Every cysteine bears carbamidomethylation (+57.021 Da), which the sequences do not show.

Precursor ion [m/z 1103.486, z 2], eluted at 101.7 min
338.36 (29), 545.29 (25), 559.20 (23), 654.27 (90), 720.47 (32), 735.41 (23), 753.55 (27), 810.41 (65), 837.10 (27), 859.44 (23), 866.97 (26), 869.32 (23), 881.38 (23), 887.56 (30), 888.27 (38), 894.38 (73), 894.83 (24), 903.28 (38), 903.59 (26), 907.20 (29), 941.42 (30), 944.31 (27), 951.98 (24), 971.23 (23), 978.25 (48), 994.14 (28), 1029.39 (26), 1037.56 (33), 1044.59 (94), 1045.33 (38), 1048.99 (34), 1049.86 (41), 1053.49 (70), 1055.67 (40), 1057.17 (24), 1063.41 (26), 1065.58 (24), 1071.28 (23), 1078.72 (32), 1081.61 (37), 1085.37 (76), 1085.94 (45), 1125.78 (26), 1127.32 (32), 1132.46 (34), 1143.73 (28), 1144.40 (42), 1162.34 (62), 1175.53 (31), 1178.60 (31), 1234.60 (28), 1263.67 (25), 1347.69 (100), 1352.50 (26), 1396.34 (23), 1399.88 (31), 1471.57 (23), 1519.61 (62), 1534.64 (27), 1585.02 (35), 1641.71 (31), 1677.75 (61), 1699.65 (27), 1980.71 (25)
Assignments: 654.27 is y6 | 753.55 is y7 +V | 810.41 is y8 +G | 1044.59 is y10 +SM[Oxidation] | 1143.73 is y11 +V | 1347.69 is y13 +GF | 1519.61 is y15 +GD | 1677.75 is y17 +GT | 903.28 is y18++ +Q | 859.44 is b8 | 1063.41 is b10 +GF | 1162.34 is b11 +V | 1396.34 is b13 +SM[Oxidation] | 1699.65 is b16 +GVF | 735.41 is y7-H2O | 1534.64 is b15-H2O
ID: DWVQGTGDGFVSM[Oxidation]GVFTDGSK
Conf.: confident
Mods: oxidation on M13
Chemical formula: C96H140N24O34S
Theoretical neutral mass: 2204.9684 Da
Share of listed intensity explained: 33%
Backbone bonds with an ion: 10 of 20
Protein match: Malate dehydrogenase (AB1Y20_012876, A0AB34IM00)
Organism: Prymnesium parvum

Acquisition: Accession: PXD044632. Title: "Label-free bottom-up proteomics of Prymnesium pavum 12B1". This sample is of Prymnesium parvum origin. The sample: strain: 12B1; material: lyophilized cell pellet; extract: tryptic peptides (urea/SDS lysate). Digestion enzyme: trypsin. Instrument used: Orbitrap Fusion. Fragmentation used: CID. The fragment scans are low resolution (about ±0.5 m/z).